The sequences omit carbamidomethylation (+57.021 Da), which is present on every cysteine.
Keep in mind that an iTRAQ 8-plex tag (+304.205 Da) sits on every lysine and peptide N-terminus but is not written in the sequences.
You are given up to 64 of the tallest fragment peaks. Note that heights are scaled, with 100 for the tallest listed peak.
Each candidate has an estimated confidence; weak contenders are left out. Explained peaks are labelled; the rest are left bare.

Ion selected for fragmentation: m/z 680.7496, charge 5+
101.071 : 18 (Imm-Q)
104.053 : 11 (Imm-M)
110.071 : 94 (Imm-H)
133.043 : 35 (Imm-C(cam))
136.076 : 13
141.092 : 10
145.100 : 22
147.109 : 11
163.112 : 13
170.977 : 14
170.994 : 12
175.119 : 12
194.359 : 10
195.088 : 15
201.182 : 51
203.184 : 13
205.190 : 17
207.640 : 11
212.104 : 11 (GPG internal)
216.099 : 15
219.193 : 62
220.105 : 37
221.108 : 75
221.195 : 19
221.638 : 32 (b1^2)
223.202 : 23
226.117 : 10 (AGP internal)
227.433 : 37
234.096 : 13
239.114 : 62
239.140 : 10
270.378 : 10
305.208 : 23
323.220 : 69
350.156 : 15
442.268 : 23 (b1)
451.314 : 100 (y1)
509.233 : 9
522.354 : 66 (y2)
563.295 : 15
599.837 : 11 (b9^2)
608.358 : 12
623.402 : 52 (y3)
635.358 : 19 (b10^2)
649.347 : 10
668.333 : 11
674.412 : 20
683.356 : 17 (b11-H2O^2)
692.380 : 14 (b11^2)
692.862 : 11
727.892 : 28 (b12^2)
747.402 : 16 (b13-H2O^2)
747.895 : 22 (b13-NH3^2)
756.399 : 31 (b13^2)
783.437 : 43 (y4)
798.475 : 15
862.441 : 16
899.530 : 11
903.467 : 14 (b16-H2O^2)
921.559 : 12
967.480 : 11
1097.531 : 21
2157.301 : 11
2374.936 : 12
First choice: HTGPGILSMANAGPNTNGSQFFICTAK
Estimated probability: 90%
Modifications: only the fixed ones
Formula: C134[13C]14H235N41[15N]2O44S2
Mass error: -6.1 ppm
Matched intensity: 43%
Precursor neutral mass: 3398.712 Da

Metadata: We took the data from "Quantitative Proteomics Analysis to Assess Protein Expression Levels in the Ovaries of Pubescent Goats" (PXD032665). The sample under study is from Capra hircus. The sample: strain: Anhui white goat; material: ovary; itraq mix: prepubertal and pubertal ovaries. The proteins had been digested by trypsin. MS/MS acquired on Q Exactive HF.